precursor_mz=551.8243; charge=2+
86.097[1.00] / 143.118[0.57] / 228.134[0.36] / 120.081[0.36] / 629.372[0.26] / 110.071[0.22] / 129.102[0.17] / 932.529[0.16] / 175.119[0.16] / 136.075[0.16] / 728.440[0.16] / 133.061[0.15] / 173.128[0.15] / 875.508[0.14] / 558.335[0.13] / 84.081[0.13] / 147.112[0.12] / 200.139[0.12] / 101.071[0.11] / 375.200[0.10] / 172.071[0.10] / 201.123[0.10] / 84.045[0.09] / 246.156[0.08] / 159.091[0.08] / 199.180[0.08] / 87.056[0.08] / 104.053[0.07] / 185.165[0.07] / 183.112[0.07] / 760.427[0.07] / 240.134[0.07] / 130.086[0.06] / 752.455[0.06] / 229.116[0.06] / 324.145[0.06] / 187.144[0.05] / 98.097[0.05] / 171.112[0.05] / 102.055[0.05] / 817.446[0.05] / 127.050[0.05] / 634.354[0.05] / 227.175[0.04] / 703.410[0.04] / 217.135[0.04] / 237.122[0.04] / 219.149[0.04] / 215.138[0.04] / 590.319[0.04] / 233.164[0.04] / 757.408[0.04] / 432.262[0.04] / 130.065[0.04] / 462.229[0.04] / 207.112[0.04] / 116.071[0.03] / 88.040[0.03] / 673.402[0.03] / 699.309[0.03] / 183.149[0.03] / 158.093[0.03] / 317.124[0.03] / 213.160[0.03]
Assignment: (+57.02)-LGFVAGVINR
Confidence in the match: very likely
Modifications: carbamidomethylation on the N-terminus
Chemical formula: C50H83N15O13
Error: +4.1 ppm
Backbone bonds with an ion: 6 of 9
Source protein: V-type proton ATPase 116 kDa subunit a 1 (Atp6v0a1, Q9Z1G4)
Observed mass: 1101.634 Da
Peak annotations: 86.097 (immonium L/I), 87.056 (immonium N), 120.081 (immonium F), 143.118 (a(1)), 158.093 (y(1)-17), 171.112 (b(1)), 175.119 (y(1)), 185.165 (int VI-28), 200.139 (a(2)), 213.160 (int VI), 228.134 (b(2)), 375.200 (b(3)), 558.335 (y(5)), 629.372 (y(6)), 728.440 (y(7)), 875.508 (y(8)), 932.529 (y(9))

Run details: The biological material was derived from Mus musculus. Digestion was done with trypsin. Instrument used: Q Exactive Plus. Fragmentation used: HCD.